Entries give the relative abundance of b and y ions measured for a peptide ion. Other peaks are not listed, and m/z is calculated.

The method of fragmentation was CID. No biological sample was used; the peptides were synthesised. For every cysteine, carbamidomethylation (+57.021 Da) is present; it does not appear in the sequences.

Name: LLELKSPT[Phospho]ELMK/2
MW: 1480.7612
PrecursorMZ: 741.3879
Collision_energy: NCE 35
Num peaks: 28
227.175 7 b2
278.153 6 y2
342.718 5 b6^2
356.218 19 b3
391.237 19 y3
399.677 6 y6^2
443.193 4 y7^2
469.302 27 b4
507.240 10 y8^2
520.280 9 y4
546.273 4 b9^2
563.783 4 y9^2
597.397 28 b5
602.815 16 b10^2
628.304 20 y10^2
668.335 13 b11^2
684.429 100 b6
701.294 22 y5
781.482 7 b7
798.347 12 y6
885.379 39 y7
962.496 5 b8
1013.474 12 y8
1091.538 7 b9
1126.558 7 y9
1204.622 10 b10
1255.600 5 y10
1335.663 4 b11

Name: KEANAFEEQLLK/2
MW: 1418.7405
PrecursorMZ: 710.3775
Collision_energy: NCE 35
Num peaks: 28
258.145 12 b2
260.197 8 y2
329.182 2 b3
373.281 13 y3
380.216 1 y6^2
395.690 1 b7^2
443.225 41 b4
453.750 1 y7^2
460.211 2 b8^2
501.340 18 y4
514.262 64 b5
524.241 4 b9^2
546.290 1 y9^2
580.783 7 b10^2
581.809 2 y10^2
630.382 30 y5
637.325 3 b11^2
646.330 3 y11^2
661.330 29 b6
759.425 47 y6
790.373 20 b7
906.493 100 y7
919.416 13 b8
977.530 97 y8
1047.474 12 b9
1160.558 19 b10
1273.642 24 b11
1291.653 2 y11

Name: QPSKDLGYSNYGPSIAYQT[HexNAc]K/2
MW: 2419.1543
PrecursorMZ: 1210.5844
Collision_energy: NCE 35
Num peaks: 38
441.246 1 b4
451.240 5 y2
556.273 6 b5
579.298 8 y3
665.830 3 y10^2
669.357 7 b6
704.331 2 b13^2
726.378 3 b7
742.362 29 y4
813.399 57 y5
876.410 1 y14^2
889.441 14 b8
921.439 1 b17^2
926.483 6 y6
976.473 14 b9
985.468 7 b18^2
990.465 4 y16^2
1013.515 6 y7
1054.513 14 y17^2
1098.029 85 y18^2
1110.568 71 y8
1137.532 33 b19^2
1146.555 26 y19^2
1167.589 100 y9
1253.580 17 b11
1310.601 13 b12
1330.652 39 y10
1444.695 24 y11
1494.686 6 b14
1531.728 67 y12
1607.770 28 b15
1678.807 11 b16
1694.791 15 y13
1751.812 34 y14
1841.870 5 b17
1864.896 87 y15
1969.929 3 b18
1979.923 14 y16